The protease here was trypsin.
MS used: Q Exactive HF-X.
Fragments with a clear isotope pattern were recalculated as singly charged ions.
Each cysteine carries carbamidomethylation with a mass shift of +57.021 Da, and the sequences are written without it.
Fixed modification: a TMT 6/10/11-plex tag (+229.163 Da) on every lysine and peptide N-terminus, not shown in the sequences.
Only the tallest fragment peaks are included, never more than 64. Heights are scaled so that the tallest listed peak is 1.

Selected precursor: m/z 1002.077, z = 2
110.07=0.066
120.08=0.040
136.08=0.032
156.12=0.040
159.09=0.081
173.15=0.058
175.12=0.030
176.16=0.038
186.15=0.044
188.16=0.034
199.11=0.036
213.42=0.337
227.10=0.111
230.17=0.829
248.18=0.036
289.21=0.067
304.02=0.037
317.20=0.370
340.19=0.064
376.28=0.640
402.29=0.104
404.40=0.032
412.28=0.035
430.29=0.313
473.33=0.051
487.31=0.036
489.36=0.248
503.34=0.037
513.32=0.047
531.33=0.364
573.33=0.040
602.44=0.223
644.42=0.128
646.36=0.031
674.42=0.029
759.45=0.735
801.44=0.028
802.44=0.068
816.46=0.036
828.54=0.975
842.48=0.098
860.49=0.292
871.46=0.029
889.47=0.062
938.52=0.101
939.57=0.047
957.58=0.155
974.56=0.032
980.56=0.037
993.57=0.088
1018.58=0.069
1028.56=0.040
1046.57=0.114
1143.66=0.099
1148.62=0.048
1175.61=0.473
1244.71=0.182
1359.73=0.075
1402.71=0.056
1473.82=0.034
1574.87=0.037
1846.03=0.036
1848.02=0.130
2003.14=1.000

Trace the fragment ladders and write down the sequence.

The 2+ precursor at m/z 1002.077 corresponds to a neutral mass of 2002.139 Da.

y series (read from the C-terminus; start 19.018, water plus a proton):
y1 376.28: +357.26 = K(+229.16)
y2 489.36: +113.08 = L/I
y3 602.44: +113.08 = L/I
y5 828.54: +226.10 = a gap (could be E + P, in either order)
y6 957.58: +129.04 = E
y7 1143.66: +186.08 = W
y8 1244.71: +101.05 = T
y9 1359.73: +115.02 = D
What remains between the final y ion and the whole peptide (MH+)? 643.42 = a gap, not read here

The b ions, taken from the N-terminus, build up from a proton (1.007):
b1 317.20: +316.19 = S with the terminal +229.16
b2 430.29: +113.09 = L/I
b3 531.33: +101.04 = T
b4 644.42: +113.09 = L/I
b5 759.45: +115.03 = D
b6 860.49: +101.04 = T
b7 1046.57: +186.08 = W
b8 1175.61: +129.04 = E

Sequence with mass gaps: SLTLDTWE(226.10 Da)LLK. L = Leu or Ile.

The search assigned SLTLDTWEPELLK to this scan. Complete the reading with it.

Gap 226.10 -> PE (226.095)
The peptide's calculated mass is 2002.139 Da.

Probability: 99%
Peak assignments: y1 +K (376.28), y2 +L (489.36), y3 +L (602.44), y5 +PE (828.54), y6 +E (957.58), y7 +W (1143.66), y8 +T (1244.71), y9 +D (1359.73), b1 +S (317.20), b2 +L (430.29), b3 +T (531.33), b4 +L (644.42), b5 +D (759.45), b6 +T (860.49), b7 +W (1046.57), b8 +E (1175.61), y6-H2O (939.57), b2-H2O (412.28), b3-H2O (513.32), b6-H2O (842.48), b7-H2O (1028.56), a1 (289.21), a2 (402.29), a3 (503.34), a7 (1018.58), p-NH3++ (993.57), p (2003.14), int(EP-CO) (199.11), int(EP) (227.10), int(PEL) (340.19), Imm-W (159.09), whole tag (230.17)